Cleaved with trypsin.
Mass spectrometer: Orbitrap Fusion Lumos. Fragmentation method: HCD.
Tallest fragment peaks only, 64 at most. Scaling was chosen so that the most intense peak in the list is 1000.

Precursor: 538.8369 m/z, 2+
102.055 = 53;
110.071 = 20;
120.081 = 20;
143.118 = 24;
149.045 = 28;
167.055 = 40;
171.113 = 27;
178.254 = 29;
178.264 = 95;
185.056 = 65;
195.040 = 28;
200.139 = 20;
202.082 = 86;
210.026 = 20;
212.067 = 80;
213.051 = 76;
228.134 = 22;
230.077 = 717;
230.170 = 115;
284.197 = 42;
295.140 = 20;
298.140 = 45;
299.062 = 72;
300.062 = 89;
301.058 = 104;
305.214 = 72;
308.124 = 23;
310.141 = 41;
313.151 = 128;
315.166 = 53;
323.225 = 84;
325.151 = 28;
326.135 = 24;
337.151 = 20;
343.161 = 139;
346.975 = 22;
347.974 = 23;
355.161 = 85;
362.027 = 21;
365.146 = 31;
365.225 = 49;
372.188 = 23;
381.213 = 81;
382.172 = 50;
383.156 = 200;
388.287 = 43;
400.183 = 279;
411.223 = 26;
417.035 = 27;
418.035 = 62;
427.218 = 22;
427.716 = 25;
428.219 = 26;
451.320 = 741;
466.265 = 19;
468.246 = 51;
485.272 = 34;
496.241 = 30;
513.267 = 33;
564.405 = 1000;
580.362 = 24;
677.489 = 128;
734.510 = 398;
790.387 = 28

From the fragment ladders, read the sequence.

The precursor at m/z 538.8369 with charge 2+ has a neutral mass of 1075.659 Da.

Series: y; read from: C-terminus; start: water plus a proton (19.018):
y1 451.320: +432.302 = K(+304.21)
y2 564.405: +113.085 = L/I
y3 677.489: +113.084 = L/I
y4 734.510: +57.021 = G
Delta mass, final y ion to intact peptide (MH+): 342.16 = an unassigned stretch

b series, read from the N-terminus, starting from a proton (1.007):
b2 230.077: +229.070 = a gap that may be D + N (this step gives no order)
b3 343.161: +113.084 = L/I
b4 400.183: +57.022 = G
b5 513.267: +113.084 = L/I
Remainder from the last b ion to MH+ minus water: 545.39 = a gap that may be K(+304.21) + L/I (this step gives no order)

Combined: <gap 229.070>LGLLK[TMTpro]. These steps give only the mass of each gap. L stands for leucine or isoleucine, which have the same mass.

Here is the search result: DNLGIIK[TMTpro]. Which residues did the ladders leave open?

- DN: calculated 229.070, observed 229.070
Total: 1075.656 Da calculated, 1075.659 Da from the precursor.

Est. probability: 98%
Ion assignments:
mz,ion
451.32,y1+ +K[TMTpro]
564.41,y2+ +I
677.49,y3+ +I
734.51,y4+ +G
230.08,b2+ +DN
343.16,b3+ +L
400.18,b4+ +G
513.27,b5+ +I
212.07,b2-H2O+
213.05,b2-NH3+
325.15,b3-H2O+
326.14,b3-NH3+
382.17,b4-H2O+
383.16,b4-NH3+
496.24,b5-NH3+
202.08,a2+
315.17,a3+
372.19,a4+
485.27,a5+
143.12,int(LG-CO)
171.11,int(LG)
200.14,int(NL-CO)
228.13,int(NL)
284.20,int(LGI)
305.21,whole tag